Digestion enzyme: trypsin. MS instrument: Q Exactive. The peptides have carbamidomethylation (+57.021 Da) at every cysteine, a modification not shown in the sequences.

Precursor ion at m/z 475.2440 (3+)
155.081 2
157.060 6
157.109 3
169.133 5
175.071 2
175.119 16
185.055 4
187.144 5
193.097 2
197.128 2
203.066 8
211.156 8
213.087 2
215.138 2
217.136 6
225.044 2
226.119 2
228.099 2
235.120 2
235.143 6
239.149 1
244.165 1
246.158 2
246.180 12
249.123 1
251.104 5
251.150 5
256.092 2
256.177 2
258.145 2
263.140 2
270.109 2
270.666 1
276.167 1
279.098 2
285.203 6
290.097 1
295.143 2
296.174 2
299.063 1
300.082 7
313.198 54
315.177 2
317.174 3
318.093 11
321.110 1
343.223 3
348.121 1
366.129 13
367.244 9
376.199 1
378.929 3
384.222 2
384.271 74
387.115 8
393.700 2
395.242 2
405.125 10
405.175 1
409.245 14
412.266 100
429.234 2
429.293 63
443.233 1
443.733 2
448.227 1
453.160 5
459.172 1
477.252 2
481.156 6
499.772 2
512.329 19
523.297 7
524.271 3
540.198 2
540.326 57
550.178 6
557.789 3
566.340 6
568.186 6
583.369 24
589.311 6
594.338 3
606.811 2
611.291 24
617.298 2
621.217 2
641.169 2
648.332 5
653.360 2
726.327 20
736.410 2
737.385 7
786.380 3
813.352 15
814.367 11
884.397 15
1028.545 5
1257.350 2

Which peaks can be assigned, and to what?
246.18 y2; 409.25 y3; 524.27 y4; 726.33 y6; 813.35 y7; 884.40 y8; 256.18 b2; 313.20 b3; 412.27 b4; 540.33 b5; 270.67 b5 2+; 239.15 b2-NH3; 296.17 b3-NH3; 395.24 b4-NH3; 523.30 b5-NH3; 594.34 b6-NH3; 285.20 a3; 384.27 a4; 512.33 a5; 290.10 internal SDS; 300.08 internal DSD-H2O; 318.09 internal DSD; 348.12 internal SDY-H2O; 366.13 internal SDY; 384.22 internal VGVQ; 405.13 internal SDSD; 481.16 internal DSDY

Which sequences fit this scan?
RVGVQASDSDYVK (confidence 99%)